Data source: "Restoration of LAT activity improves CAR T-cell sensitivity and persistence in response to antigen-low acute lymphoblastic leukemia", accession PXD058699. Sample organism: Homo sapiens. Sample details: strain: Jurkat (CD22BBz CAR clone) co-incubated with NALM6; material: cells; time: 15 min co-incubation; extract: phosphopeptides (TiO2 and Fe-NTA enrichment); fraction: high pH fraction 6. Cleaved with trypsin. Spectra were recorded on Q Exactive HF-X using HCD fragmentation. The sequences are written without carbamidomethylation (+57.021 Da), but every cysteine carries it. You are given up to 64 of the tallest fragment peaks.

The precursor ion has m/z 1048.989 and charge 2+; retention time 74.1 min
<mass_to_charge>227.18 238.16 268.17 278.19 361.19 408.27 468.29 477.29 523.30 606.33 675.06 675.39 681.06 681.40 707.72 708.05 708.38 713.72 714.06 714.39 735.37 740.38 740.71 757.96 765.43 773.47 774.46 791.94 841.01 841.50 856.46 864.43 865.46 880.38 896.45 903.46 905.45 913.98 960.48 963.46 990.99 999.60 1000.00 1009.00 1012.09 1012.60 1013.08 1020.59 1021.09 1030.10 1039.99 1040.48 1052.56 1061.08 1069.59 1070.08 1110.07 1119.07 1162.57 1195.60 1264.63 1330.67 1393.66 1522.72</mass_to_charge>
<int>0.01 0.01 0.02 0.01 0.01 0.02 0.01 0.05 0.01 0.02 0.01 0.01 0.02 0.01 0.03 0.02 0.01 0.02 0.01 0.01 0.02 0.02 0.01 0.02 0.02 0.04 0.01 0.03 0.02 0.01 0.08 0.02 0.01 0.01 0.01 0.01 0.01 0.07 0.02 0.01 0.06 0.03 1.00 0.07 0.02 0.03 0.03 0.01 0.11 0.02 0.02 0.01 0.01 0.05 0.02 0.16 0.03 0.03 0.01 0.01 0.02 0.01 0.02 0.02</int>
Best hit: GDDEGIFISR[Label:13C(6)]VS[Phospho]EEGPAAR[Label:13C(6)], 85%; or something unlisted, 15%
Monoisotopic mass: 2095.9614 Da
Intensity explained: 54%
Bonds covered: 5 of 18
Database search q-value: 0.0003
Protein match: Protein scribble homolog (SCRIB, Q14160)
Protein positions: 753-771
Organism: Homo sapiens
Precursor neutral mass: 2095.963 Da
Fragment matches: 1000.00 prec-98^2+ | 856.46 y_16-98^2+ | 913.98 y_17-98^2+ | 477.29 y_5 | 791.94 y_15-98^2+ | 735.37 y_7 | 1522.72 b_14-98 | 606.33 y_6 | 1039.99 prec-18^2+ | 1393.66 b_13-98 | 1264.63 b_12-98 | 905.45 y_16^2+ | 1195.60 b_11 | 903.46 y_9-98 | 896.45 y_16-18^2+ | 1040.48 prec-17^2+